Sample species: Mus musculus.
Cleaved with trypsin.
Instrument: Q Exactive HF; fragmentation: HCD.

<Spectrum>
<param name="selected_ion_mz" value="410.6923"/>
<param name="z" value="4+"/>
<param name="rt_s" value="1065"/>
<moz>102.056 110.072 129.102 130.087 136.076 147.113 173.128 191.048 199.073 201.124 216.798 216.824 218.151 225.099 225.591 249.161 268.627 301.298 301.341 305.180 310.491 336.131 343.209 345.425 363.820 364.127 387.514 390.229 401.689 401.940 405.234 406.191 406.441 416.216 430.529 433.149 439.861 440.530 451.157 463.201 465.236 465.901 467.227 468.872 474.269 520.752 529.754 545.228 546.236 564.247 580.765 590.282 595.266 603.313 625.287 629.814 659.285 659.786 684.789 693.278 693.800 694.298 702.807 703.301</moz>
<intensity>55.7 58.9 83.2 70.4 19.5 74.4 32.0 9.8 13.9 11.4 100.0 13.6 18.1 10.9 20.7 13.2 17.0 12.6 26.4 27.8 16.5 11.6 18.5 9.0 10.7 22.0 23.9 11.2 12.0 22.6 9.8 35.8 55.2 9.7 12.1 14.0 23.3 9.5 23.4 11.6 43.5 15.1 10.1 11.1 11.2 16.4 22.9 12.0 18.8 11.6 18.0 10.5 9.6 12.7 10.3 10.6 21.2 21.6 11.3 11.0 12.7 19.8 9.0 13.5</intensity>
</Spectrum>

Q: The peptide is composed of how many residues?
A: It has 14 residues.

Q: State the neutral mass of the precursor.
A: Mass (neutral) 1638.740 Da, computed as (m/z − 1.00728) × 4.

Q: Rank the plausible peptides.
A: EDHSLEHRCVESAK, 99%

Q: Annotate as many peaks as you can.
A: 147.11 (y1), 218.15 (y2), 305.18 (y3), 465.24 (y8++), 310.49 (y8+++), 529.75 (y9++), 629.81 (y11++), 465.90 (y12+++), 129.10 (y1-H2O), 130.09 (y1-NH3), 201.12 (y2-NH3), 416.22 (y4-H2O), 520.75 (y9-H2O++), 364.13 (b3-H2O), 451.16 (b4-H2O), 564.25 (b5-H2O), 693.28 (b6-H2O), 545.23 (b9-H2O++), 595.27 (b10-NH3++), 659.29 (b11-H2O++), 659.79 (b11-NH3++), 702.81 (b12-H2O++), 703.30 (b12-NH3++), 102.06 (a1), 406.19 (precursor-H2O++++), 406.44 (precursor-NH3++++), 225.10 (int HS), 467.23 (int HSLE), 110.07 (imm. H)